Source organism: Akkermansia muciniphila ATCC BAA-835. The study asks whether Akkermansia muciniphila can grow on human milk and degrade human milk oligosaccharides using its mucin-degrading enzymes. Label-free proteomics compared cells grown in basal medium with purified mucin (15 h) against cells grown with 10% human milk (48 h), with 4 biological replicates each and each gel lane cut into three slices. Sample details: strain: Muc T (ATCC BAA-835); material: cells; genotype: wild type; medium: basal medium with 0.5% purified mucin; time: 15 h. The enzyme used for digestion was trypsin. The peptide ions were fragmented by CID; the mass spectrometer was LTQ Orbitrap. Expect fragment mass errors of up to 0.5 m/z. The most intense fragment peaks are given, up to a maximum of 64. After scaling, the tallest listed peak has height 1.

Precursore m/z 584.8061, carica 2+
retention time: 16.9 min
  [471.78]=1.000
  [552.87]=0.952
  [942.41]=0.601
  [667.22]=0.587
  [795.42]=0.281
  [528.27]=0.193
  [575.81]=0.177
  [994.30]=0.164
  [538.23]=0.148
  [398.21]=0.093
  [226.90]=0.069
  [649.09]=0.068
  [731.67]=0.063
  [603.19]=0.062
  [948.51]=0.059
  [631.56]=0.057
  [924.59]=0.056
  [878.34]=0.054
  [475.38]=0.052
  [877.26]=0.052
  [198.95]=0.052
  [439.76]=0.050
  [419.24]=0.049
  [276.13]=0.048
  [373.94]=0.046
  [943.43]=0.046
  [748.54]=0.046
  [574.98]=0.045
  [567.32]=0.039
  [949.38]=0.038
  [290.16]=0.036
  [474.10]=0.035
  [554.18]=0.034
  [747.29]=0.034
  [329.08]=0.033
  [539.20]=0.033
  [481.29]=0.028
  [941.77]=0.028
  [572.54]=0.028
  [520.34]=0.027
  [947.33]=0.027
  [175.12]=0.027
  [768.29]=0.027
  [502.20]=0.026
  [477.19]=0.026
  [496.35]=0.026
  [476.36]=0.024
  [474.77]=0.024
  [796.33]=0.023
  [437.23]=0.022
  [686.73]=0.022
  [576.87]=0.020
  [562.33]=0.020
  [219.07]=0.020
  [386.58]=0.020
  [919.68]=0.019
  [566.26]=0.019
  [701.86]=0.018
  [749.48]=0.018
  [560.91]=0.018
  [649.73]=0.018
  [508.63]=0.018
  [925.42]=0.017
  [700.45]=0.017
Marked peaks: 175.12: y1, 290.16: y2, 398.21: y6^2+, 437.23: y3, 471.78: y7^2+, 502.20: b4, 528.27: y8^2+, 538.23: y4, 539.20: y4 13C, 575.81: precursor-H2O^2+, 667.22: y5, 795.42: y6, 796.33: y6 13C, 942.41: y7, 943.43: y7 13C, 994.30: b8
Best candidate: IIFKETM[+15.9949]DR (99%)
PTMs: oxidation on M7 | Elemental formula: C51H85N13O16S | Calculated monoisotopic mass: 1167.5958 Da | Mass error: +1.6 ppm | Intensity explained: 57% | Cleavages seen: 8 of 8 | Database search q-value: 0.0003 | Protein: Carbamoyl phosphate synthase large chain (carB, B2UPH5) | Location: 130-138 | Taxon: Akkermansia muciniphila | Neutral mass: 1167.598 Da